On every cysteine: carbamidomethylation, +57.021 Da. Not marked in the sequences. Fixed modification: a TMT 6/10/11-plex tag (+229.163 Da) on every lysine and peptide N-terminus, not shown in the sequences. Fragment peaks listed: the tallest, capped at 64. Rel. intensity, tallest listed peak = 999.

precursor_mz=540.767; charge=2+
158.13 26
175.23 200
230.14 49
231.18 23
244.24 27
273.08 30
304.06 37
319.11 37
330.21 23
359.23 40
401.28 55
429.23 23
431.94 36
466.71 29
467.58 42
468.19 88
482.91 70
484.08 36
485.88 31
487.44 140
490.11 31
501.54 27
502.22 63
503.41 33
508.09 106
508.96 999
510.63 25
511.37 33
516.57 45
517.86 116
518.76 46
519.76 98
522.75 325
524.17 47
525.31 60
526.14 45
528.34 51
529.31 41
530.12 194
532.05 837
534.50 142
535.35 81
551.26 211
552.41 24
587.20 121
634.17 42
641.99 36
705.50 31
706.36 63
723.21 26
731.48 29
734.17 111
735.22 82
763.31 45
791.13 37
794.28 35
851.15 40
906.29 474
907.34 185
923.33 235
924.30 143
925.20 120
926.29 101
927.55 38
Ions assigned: 175.23 [y1], 551.26 [y5], 794.28 [y7], 401.28 [b2], 530.12 [b3], 587.20 [b4], 734.17 [b5], 906.29 [b7], 273.08 [y2-NH3], 502.22 [a3], 763.31 [a6], 532.05 [precursor-H2O^2], 552.41 [y5 M+1], 907.34 [b7 M+1]
Hits:
1) GNEGFGDR - 99%
Elemental formula: C42[13C]4H70N13[15N]O16; Monoisotopic mass: 1079.5199 Da; Cleavages seen: 6 of 7; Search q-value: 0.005; Order not fixed by the main ion series: G6-D7

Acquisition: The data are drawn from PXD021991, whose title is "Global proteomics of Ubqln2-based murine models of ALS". The study covers Homo sapiens and Mus musculus. Recorded for this sample: material: hippocampus; tmt channels: Ubqln2 knockout and wild type littermates mixed; method: TMT10-plex SPS-MS3, Orbitrap Fusion; fraction: 6. Cleavage enzyme: trypsin. Dissociation method: CID. Fragments were measured at unit resolution, so match them within 0.5 m/z.